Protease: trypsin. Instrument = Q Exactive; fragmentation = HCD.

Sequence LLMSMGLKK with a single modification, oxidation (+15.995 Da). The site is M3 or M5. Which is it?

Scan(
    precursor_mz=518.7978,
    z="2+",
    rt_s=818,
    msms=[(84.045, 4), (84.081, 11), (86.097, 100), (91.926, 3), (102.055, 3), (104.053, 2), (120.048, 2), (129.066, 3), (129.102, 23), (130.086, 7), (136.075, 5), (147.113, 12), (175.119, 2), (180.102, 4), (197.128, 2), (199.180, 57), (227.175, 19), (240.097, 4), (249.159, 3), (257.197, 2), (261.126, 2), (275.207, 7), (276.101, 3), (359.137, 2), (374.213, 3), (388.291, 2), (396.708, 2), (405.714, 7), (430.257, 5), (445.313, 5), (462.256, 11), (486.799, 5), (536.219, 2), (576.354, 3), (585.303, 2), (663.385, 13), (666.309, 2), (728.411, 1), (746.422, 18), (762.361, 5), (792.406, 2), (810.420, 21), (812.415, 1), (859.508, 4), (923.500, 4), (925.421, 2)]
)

Modification at M3 explains b3 at 374.213, y5 at 576.354 and y6 at 663.385; modification at M5 does not. The modification lies on M3, hence LLM(ox)SMGLKK.

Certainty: near certain
Fragment annotation:
147.113 → y1
275.207 → y2
388.291 → y3
445.313 → y4
576.354 → y5
663.385 → y6
810.420 → y7
405.714 → y7++
923.500 → y8
462.256 → y8++
227.175 → b2
374.213 → b3
129.102 → y1-H2O
130.086 → y1-NH3
257.197 → y2-H2O
746.422 → y7-CH4SO
792.406 → y7-H2O
396.708 → y7-H2O++
859.508 → y8-CH4SO
430.257 → y8-CH4SO++
585.303 → b6-CH4SO
199.180 → a2
486.799 → precursor-CH4SO++
261.126 → int(LM(ox))
276.101 → int(SMG)
84.081 → Imm-K-NH3
86.097 → Imm-L/I
104.053 → Imm-M